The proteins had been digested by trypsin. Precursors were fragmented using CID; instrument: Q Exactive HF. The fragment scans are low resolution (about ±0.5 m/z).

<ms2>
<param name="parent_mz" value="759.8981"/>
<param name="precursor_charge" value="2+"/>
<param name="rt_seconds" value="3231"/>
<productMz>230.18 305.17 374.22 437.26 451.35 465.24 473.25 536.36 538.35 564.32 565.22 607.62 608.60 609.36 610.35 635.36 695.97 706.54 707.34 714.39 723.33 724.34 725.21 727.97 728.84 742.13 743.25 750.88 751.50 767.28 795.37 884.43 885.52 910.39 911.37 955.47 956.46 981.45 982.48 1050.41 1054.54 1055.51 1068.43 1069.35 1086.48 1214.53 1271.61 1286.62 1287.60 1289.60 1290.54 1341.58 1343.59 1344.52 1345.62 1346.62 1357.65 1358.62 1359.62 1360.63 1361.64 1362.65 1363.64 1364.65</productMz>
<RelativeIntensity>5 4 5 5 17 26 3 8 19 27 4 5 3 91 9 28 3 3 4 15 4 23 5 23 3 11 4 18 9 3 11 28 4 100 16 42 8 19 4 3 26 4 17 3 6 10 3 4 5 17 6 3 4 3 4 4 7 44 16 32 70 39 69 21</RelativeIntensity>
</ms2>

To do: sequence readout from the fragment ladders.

The uncharged mass of the precursor at m/z 759.8981 (2+) is 1517.782 Da.

From a start of water plus a proton (19.018), the y ions read from the C-terminal end:
y1 451.35: +432.33 = K(+304.21)
y2 538.35: +87.00 = S
y3 609.36: +71.01 = A
y4 724.34: +114.98 = D
y5 884.43: +160.09 = C(+57.02)
y6 955.47: +71.04 = A
y7 1054.54: +99.07 = V
Delta (MH+ - last y): 464.25 = C(+57.02) with the terminal +304.21

b series from the N-terminal end, starting value H+ (1.007):
b1 465.24: +464.23 = C(+57.02) with the terminal +304.21
b2 564.32: +99.08 = V
b3 635.36: +71.04 = A
b4 795.37: +160.01 = C(+57.02)
b5 910.39: +115.02 = D
b6 981.45: +71.06 = A
b7 1068.43: +86.98 = S
Going from the last b ion to the whole peptide (MH+ minus water): 432.35 = K(+304.21)

This spectrum was matched to [TMTpro]-C[Carbamidomethyl]VAC[Carbamidomethyl]DASK[TMTpro], which has a computed mass of 1517.783 Da.

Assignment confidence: almost certain, 99%
Annotated peaks:
| m/z | ion |
|---|---|
| 437.26 | a1 |
| 451.35 | y1 |
| 465.24 | b1 |
| 536.36 | a2 |
| 538.35 | y2 |
| 564.32 | b2 |
| 565.22 | b2+i |
| 609.36 | y3 |
| 610.35 | y3+i |
| 635.36 | b3 |
| 706.54 | y4-H2O |
| 707.34 | y4-NH3 |
| 724.34 | y4 |
| 725.21 | y4+i |
| 750.88 | precursor-H2O^2 |
| 767.28 | a4 |
| 795.37 | b4 |
| 884.43 | y5 |
| 885.52 | y5+i |
| 910.39 | b5 |
| 911.37 | b5+i |
| 955.47 | y6 |
| 956.46 | y6+i |
| 981.45 | b6 |
| 982.48 | b6+i |
| 1050.41 | b7-H2O |
| 1054.54 | y7 |
| 1055.51 | y7+i |
| 1068.43 | b7 |
| 1069.35 | b7+i |